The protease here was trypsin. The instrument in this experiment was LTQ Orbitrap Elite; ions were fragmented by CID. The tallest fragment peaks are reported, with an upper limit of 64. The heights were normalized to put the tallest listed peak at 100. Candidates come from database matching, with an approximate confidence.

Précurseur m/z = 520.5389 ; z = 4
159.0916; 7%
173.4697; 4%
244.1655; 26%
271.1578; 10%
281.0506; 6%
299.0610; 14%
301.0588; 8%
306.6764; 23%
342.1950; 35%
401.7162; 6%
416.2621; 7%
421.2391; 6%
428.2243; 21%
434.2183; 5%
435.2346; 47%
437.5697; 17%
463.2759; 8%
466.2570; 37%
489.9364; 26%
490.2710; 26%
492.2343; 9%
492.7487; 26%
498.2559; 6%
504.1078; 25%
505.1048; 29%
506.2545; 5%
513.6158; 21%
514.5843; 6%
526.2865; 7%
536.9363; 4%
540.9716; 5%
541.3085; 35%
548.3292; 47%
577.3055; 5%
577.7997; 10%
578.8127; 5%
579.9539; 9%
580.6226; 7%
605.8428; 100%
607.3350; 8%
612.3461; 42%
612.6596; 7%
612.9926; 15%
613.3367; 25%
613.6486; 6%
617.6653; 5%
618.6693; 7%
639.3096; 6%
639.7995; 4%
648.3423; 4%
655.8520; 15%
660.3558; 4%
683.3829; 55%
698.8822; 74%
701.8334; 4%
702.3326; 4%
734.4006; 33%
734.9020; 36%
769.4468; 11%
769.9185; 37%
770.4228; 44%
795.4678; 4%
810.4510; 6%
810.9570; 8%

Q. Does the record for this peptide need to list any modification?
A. Yes. Modification list: formylation on S9.

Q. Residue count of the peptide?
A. Number of residues: 19.

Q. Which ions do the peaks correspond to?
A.
- y2 +PK, 244.1655
- y7, 769.4468
- y8^2 +R, 463.2759
- y10^2 +GI, 548.3292
- y11^2 +S(fo), 605.8428
- y12^2 +W, 698.8822
- y12^3, 466.2570
- y13^2 +A, 734.4006
- y13^3, 489.9364
- y14^2 +A, 769.9185
- y14^3, 513.6158
- b4, 428.2243
- b5 +L, 541.3085
- b5^2, 271.1578
- b6 +A, 612.3461
- b6^2, 306.6764
- b7 +A, 683.3829
- b7^2, 342.1950
- b8^2 +W, 435.2346
- b9^2 +S(fo), 492.7487
- b11^2 +GI, 577.7997
- b12^2 +R, 655.8520
- b12^3, 437.5697
- b15^2 +PLV, 810.4510
- b17^3 +TD, 612.6596
- internal PLVTD, 526.2865
- immonium W, 159.0916
- y13^3+i, 490.2710
- y13^2+i, 734.9020
- y14^2+i, 770.4228
- b15^2+i, 810.9570

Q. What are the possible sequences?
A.
1. RGDVLAAWS(fo)GIRPLVTDPK - 90%

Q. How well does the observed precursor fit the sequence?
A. Compared with the calculated m/z (520.5391), the error amounts to -0.4 ppm.

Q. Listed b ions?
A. b4, b5, b6, b7, b8, b9, b11, b12, b15 and b17.

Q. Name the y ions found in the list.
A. y2, y7, y8, y10, y11, y12, y13 and y14.